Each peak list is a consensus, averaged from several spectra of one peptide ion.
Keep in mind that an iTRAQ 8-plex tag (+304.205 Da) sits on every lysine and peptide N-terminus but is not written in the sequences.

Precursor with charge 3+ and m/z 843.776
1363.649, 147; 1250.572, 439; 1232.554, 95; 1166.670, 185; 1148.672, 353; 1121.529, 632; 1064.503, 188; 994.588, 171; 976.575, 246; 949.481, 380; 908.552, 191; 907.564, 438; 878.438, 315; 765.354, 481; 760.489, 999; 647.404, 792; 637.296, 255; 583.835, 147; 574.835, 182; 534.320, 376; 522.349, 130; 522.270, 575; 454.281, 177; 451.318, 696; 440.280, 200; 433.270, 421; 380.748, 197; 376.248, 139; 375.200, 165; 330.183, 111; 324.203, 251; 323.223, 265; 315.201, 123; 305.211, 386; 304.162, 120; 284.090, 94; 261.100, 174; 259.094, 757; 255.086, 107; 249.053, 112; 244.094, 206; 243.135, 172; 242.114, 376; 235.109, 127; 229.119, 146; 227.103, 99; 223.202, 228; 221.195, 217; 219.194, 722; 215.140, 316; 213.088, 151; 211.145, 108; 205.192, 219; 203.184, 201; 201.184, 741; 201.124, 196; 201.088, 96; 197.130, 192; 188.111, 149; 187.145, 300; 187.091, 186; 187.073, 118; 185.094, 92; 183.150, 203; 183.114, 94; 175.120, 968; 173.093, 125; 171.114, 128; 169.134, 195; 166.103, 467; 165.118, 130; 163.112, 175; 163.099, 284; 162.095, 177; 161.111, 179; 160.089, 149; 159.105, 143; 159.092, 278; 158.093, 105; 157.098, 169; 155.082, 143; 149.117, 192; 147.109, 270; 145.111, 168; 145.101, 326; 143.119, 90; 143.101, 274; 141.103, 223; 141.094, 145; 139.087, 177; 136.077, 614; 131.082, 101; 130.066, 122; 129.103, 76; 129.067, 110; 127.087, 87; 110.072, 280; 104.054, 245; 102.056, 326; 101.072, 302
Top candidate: QTLLFSATLEGDAIQDFAER [99%]
Elemental formula: C105[13C]7H177N28[15N]O37; Calculated mass: 2528.3065 Da; Explained intensity: 40%; Bonds covered: 18 of 19; Protein: ATP-dependent RNA helicase SrmB (srmB, P21507); Protein positions: 183-202; Species: Escherichia coli
Peak labels:
760.489	b4
175.120	y1
647.404	b3
1121.529	y10
522.270	y4
765.354	y6
1250.572	y11
907.564	b5
433.270	b1
305.211	cleaved tag
949.481	y8
534.320	b2
1148.672	b8-18
102.056	imm(E)
878.438	y7
101.072	imm(Q)
637.296	y5
976.575	b6-18
244.094	internal GDA
908.552	b5 isotope
1064.503	y9
1166.670	b8
994.588	b6
375.200	y3
1363.649	y12
304.162	y2
158.093	y1-17
1232.554	y11-18

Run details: In terms of species, the sample is from Escherichia coli. Fragmentation | HCD.